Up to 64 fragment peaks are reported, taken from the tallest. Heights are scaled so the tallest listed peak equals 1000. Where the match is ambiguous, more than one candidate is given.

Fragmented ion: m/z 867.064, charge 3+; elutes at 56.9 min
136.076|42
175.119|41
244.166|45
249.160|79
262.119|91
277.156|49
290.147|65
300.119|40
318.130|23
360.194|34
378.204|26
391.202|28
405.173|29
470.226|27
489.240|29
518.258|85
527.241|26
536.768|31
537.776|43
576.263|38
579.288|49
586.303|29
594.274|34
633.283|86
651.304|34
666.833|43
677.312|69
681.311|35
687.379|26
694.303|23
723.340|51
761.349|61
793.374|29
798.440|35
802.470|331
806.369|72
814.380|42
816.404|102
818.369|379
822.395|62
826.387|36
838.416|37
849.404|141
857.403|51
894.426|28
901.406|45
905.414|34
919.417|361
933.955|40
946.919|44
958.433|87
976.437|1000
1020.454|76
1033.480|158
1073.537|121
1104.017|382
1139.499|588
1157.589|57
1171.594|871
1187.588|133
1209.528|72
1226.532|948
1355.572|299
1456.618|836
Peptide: FNMPEDKPNHSDGGTGVEASVDAPK
Estimated probability: 90%
Molecular formula: C109H167N31O41S | Monoisotopic mass: 2598.1656 Da | Explained intensity: 21% | Bonds covered: 8 of 24 | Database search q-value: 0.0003 | Measured neutral mass: 2598.170 Da | Order not fixed by the main ion series: P4-D12, T15-V17, A19-A23, P24-K25
Assigned peaks: y2 (244.166) | b2 (262.119) | internal-PEDK (470.226) | y7 (687.379) | y8 (816.404) | y11 (1073.537) | y22^2 (1104.017) | y13 (1187.588) | y24^2 (1226.532)
Likely interfering peptide: YLTESYGTGQDIDDR (2+), giving y1 (175.119) | b2 (277.156) | y2 (290.147) | b3 (378.204) | y3 (405.173) | y4 (518.258) | b5 (594.274) | y5 (633.283) | y7 (818.369) | y8 (919.417) | y9 (976.437) | y10 (1139.499) | y12 (1355.572) | y13 (1456.618)

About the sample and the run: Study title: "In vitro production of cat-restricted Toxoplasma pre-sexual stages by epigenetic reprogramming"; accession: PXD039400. The study's record names Homo sapiens and Toxoplasma gondii RH. Conditions of this sample: strain: RH AP2XII-1 mAID / AP2XI-2 mAID; material: infected human foreskin fibroblast cells; genotype: AP2XII-1 and AP2XI-2 conditional double knockdown (auxin-inducible degron); treatment: indole-3-acetic acid (AP2 depletion); time: 48 h; medium: DMEM with 10% fetal bovine serum. Proteolytic enzyme: trypsin. Mass spectrometer: Q Exactive HF.